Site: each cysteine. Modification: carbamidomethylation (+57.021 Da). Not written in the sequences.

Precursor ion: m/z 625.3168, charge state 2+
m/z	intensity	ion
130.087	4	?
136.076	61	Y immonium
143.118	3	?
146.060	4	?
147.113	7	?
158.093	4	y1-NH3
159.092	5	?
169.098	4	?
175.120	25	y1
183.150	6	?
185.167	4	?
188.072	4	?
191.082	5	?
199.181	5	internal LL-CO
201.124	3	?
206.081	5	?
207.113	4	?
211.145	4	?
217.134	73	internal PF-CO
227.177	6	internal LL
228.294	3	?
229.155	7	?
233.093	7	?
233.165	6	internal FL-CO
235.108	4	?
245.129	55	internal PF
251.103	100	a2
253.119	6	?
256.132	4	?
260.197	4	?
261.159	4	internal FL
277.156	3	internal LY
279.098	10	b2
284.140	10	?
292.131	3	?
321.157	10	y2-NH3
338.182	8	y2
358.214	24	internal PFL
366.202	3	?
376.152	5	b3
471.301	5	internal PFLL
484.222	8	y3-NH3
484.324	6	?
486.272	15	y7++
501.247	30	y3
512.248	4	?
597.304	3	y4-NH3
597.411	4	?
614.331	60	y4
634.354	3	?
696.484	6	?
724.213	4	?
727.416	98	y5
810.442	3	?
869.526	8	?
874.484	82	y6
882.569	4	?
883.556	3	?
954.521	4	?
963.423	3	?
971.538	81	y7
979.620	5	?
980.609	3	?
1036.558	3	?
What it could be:
1. DYPFLLYYR | 99%
Molecular formula: C63H84N12O15 | Theoretical neutral mass: 1248.6179 Da | Precursor error: +0.9 ppm | Bond coverage: 7 of 8 | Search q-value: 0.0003 | Observed mass: 1248.619 Da | Order not fixed by the main ion series: D1-Y2

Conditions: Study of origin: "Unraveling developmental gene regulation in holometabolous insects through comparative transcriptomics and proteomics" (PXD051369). Source organism: Bombyx mori. Experimental condition: material: whole animal; time: pupa, day 3 post-pupation; stage: pupa. The sample was digested using trypsin. Fragment spectra were generated by HCD and measured on Orbitrap Exploris 480.